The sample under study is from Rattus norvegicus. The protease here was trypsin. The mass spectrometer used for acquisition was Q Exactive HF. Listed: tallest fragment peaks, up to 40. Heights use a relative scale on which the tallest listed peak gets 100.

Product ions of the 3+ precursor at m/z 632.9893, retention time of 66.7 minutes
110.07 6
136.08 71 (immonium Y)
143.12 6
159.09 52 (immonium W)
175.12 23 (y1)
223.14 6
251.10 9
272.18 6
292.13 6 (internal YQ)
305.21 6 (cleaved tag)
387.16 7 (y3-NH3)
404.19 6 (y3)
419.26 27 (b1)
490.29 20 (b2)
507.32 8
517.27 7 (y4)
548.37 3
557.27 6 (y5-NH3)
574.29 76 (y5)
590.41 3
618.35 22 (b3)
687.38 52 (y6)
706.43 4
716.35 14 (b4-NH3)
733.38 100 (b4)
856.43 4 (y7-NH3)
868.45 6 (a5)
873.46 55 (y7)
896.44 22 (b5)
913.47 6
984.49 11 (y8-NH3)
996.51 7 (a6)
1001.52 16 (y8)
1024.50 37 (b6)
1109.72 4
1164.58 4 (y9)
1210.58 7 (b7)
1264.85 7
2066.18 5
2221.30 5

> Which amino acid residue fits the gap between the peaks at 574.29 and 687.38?
A difference of 113.09 is observed; it matches leucine or isoleucine (L/I), residue mass 113.08.

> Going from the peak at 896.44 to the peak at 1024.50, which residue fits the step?
The interval measures 128.06 and matches glutamine (Q), residue mass 128.06.

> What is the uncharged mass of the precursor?
Mass (neutral) 1895.946 Da, computed as (m/z − 1.00728) × 3.

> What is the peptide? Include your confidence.
(+304.21)-NAQDYQWIGLNDR
ID confidence: confident, 99%

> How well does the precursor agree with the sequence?
Theoretical m/z 632.9890; mass error +0.5 ppm.